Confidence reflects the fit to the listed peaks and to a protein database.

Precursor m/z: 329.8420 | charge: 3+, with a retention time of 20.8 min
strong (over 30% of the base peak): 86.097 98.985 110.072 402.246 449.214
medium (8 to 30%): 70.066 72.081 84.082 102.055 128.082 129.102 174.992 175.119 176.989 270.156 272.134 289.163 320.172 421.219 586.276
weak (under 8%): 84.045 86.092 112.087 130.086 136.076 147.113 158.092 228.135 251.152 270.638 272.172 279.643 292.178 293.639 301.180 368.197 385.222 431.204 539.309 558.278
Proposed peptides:
1. RYEHLNR (99%)
Molecular formula: C42H66N16O12; Calculated mass: 986.5046 Da; Protein's organism: Saccharomyces cerevisiae; Measured neutral mass: 986.504 Da; Stretches of unproven order: R1-Y2
Fragment matches: 175.119 [y1+], 289.163 [y2+], 402.246 [y3+], 539.309 [y4+], 270.156 [y4++], 320.172 [b2+], 449.214 [b3+], 586.276 [b4+], 293.639 [b4++], 158.092 [y1-NH3+], 272.134 [y2-NH3+], 385.222 [y3-NH3+], 431.204 [b3-H2O+], 292.178 [a2+], 421.219 [a3+], 558.278 [a4+], 228.135 [LN internal], 251.152 [HL internal], 84.045 [Imm-E-H2O], 86.097 [Imm-L/I], 102.055 [Imm-E], 110.072 [Imm-H], 112.087 [Imm-R-NH3], 136.076 [Imm-Y]

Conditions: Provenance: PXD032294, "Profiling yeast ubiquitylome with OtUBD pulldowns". Derived from Saccharomyces cerevisiae. Sample conditions: material: whole cell lysate, affinity pulldown eluate; medium: YPD; time: mid-exponential phase. The protease used was trypsin. These spectra were measured on Q Exactive.